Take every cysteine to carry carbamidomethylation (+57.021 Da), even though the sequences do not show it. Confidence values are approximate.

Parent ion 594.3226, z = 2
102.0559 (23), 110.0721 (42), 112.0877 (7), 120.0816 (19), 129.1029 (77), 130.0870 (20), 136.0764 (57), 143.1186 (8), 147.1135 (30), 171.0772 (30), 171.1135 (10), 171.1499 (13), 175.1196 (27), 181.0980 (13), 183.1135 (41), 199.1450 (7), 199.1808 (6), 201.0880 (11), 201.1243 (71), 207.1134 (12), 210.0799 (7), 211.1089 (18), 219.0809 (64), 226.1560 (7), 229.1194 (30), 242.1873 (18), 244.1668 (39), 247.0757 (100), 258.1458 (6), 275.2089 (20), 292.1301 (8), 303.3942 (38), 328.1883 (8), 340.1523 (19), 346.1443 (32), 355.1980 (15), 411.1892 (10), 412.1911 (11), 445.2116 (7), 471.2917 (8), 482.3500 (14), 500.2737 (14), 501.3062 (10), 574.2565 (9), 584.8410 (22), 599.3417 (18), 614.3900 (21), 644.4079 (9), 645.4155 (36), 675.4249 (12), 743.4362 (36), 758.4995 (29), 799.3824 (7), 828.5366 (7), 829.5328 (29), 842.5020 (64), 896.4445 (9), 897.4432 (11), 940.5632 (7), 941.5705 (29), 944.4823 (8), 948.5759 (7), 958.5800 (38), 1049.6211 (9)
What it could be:
1. DMVVEIKEPK (near certain)
Formula: C52H90N12O17S
Explained intensity: 43%
Cleavages seen: 7 of 9
Protein match: Succinate dehydrogenase assembly factor 4, mitochondrial (Sirup, Q9VLU6)
Protein's organism: Drosophila melanogaster
Observed mass: 1186.631 Da
Peptide ends: one end was not made by the enzyme
Matched peaks: [(102.0559, "immonium E"), (129.1029, "y1-H2O"), (130.0870, "y1-NH3"), (147.1135, "y1"), (219.0809, "a2"), (226.1560, "y2-H2O"), (244.1668, "y2"), (247.0757, "b2"), (328.1883, "internal VVE"), (346.1443, "b3"), (355.1980, "y3-H2O"), (445.2116, "b4"), (471.2917, "y8 2+"), (500.2737, "internal EIKE"), (501.3062, "y4"), (574.2565, "b5"), (614.3900, "y5"), (743.4362, "y6"), (842.5020, "y7"), (941.5705, "y8"), (944.4823, "b8")]

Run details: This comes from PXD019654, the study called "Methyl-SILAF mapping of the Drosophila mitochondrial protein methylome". Organism(s): Drosophila melanogaster. Enzyme: trypsin. The fragments were produced by HCD.